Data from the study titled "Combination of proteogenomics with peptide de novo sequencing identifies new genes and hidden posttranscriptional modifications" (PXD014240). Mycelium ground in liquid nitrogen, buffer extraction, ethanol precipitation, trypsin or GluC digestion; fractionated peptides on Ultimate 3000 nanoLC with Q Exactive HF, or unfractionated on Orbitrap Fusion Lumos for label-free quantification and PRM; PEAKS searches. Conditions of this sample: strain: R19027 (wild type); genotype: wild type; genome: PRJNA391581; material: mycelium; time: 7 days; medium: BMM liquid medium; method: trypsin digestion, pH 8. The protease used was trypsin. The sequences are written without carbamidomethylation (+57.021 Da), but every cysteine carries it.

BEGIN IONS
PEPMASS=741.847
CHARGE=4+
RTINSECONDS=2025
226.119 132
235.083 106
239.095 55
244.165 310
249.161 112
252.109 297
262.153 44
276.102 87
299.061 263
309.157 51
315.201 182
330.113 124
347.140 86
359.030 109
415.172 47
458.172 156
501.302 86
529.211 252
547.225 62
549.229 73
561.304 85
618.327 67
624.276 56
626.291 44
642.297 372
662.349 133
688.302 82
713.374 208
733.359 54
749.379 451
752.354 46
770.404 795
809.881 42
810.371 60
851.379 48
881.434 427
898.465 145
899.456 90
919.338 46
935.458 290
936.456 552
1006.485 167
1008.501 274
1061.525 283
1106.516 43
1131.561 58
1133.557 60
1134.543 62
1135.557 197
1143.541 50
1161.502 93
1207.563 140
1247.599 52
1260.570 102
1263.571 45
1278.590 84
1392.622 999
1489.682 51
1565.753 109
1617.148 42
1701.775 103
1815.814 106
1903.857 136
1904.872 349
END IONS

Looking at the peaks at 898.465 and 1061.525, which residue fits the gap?
The interval measures 163.060 and matches tyrosine (Y), residue mass 163.063.

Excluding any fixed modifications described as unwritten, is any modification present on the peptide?
None to report.

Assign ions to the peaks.
226.119 int. PQ, 235.083 b2-NH3, 244.165 y2, 252.109 b2, 315.201 y3, 415.172 b3, 501.302 y5, 529.211 b4, 642.297 b5, 688.302 b12-NH3^2+, 713.374 y7, 770.404 y8, 881.434 y9-NH3, 898.465 y9, 1061.525 y10, 1161.502 b10-H2O, 1260.570 b11-H2O, 1278.590 b11, 1392.622 b12, 1489.682 b13, 1701.775 b15-NH3, 1815.814 b16-NH3, 1903.857 b17

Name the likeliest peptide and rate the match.
NHYNIPEHSSVNPQTNAYQGPDSVAPK
Match confidence: very likely
Lower-ranked matches: nothing close

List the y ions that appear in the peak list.
y2, y3, y5, y7, y8, y9 and y10.

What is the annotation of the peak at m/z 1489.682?
Peak at m/z 1489.682, assigned b13: the first 13 residues (NHYNIPEHSSVNP), charge 1+.